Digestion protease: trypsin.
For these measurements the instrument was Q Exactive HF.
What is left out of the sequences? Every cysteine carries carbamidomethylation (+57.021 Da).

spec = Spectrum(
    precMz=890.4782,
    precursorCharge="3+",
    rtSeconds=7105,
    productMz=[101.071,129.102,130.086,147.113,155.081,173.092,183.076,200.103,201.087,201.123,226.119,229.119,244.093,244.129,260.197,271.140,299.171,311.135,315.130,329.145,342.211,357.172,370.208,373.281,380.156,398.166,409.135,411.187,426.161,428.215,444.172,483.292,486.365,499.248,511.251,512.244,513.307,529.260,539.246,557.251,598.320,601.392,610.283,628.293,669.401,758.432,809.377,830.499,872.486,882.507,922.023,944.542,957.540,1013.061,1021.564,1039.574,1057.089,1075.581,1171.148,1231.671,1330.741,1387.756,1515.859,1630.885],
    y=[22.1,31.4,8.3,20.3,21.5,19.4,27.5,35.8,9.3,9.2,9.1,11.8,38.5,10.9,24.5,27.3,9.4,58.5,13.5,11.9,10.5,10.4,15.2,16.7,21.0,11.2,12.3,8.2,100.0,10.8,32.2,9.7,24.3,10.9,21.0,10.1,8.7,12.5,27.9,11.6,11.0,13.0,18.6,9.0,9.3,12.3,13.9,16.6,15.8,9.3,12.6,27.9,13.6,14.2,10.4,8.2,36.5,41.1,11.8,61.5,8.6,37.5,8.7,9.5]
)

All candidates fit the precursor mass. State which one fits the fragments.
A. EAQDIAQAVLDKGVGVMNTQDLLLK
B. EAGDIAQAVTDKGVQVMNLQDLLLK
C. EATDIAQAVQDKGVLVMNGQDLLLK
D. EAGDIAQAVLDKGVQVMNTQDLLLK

A.

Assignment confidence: 0.99
Explained peaks: 147.113 y1, 260.197 y2, 373.281 y3, 486.365 y4, 601.392 y5, 830.499 y7, 944.542 y8, 1075.581 y9, 1231.671 y11, 1330.741 y12, 1387.756 y13, 1515.859 y14, 758.432 y14²⁺, 1630.885 y15, 872.486 y16²⁺, 922.023 y17²⁺, 957.540 y18²⁺, 1021.564 y19²⁺, 1057.089 y20²⁺, 1171.148 y22²⁺, 201.087 b2, 329.145 b3, 444.172 b4, 557.251 b5, 628.293 b6, 129.102 y1-H2O, 130.086 y1-NH3, 1013.061 y19-NH3²⁺, 183.076 b2-H2O, 311.135 b3-H2O, 426.161 b4-H2O, 539.246 b5-H2O, 610.283 b6-H2O, 809.377 b8-H2O, 173.092 a2, 529.260 a5, 200.103 int(AQ), 201.123 int(DI-CO), 229.119 int(DI), 244.093 int(QD), 244.129 int(DK), 271.140 int(AQA), 299.171 int(QAV), 315.130 int(AQD), 342.211 int(KGVG), 370.208 int(AQAV), 428.215 int(AQDI), 101.071 imm. Q